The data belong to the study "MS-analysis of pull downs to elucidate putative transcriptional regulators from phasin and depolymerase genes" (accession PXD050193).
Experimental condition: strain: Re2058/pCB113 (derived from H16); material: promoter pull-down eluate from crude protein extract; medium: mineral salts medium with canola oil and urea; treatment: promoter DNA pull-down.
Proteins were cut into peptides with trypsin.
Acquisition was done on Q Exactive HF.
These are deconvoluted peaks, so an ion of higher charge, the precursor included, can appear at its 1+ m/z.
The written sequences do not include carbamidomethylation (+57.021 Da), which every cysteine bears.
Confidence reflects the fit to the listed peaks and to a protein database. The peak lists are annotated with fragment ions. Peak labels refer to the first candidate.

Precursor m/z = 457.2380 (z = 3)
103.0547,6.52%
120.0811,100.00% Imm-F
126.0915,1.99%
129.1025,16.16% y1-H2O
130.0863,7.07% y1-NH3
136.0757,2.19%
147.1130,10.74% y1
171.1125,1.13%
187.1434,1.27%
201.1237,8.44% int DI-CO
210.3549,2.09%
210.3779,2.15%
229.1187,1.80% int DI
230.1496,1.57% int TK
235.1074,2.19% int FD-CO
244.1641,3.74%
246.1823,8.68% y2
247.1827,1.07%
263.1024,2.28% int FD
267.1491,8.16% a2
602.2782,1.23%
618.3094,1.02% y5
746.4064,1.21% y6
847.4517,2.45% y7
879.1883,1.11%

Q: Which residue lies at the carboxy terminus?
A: Residue: lysine (K).

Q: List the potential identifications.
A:
  FFDITKEQDVK (confidence 0.99)

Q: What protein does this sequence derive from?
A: Trigger factor (tig, Q0KBK5), residues 75 to 85.

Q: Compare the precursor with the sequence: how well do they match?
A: The calculated m/z equals 457.2381; accordingly, the error equals -0.3 ppm.

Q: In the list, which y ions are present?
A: y1, y2, y5, y6 and y7.